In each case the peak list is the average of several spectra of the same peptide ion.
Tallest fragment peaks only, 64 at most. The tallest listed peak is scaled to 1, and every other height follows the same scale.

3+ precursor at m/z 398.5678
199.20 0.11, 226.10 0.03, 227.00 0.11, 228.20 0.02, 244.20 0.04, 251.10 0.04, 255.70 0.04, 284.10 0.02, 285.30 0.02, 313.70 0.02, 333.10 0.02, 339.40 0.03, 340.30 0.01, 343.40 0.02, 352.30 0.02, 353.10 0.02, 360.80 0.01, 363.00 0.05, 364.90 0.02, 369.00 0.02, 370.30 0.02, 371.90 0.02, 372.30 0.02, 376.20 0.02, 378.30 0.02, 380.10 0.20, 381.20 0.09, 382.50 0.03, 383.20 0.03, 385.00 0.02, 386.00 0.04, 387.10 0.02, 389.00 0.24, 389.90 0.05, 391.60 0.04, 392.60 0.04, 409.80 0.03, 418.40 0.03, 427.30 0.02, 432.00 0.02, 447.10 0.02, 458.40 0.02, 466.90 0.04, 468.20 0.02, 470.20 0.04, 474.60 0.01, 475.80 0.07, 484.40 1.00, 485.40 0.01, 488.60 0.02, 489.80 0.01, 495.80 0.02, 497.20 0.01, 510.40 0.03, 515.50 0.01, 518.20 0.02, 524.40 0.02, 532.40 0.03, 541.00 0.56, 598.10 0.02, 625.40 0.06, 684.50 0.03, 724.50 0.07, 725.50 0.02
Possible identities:
#1 ILNEVDILHK, 99%
Mods: none | Protein match: Uncharacterized CCDC90 family protein C3H1.08c, mitochondrial (SPAC3H1.08c, Q10073) | Residues: 171-180 | Protein's organism: Schizosaccharomyces pombe | Residues the ladder does not order: I7-K10
Assignments: y8++ at 484.40, y9++ at 541.00, y3-NH3 at 380.10, a2 or y3++ at 199.20, b2 at 227.00, y6 at 724.50, y5 at 625.40, y6++ at 363.00, b4 at 470.20, y4 at 510.40, b6 at 684.50, y6 isotope at 725.50, y7++ at 427.30

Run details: Organism(s): Schizosaccharomyces pombe. Fragmented using CID. MS2 resolution: low (0.5 m/z tolerance).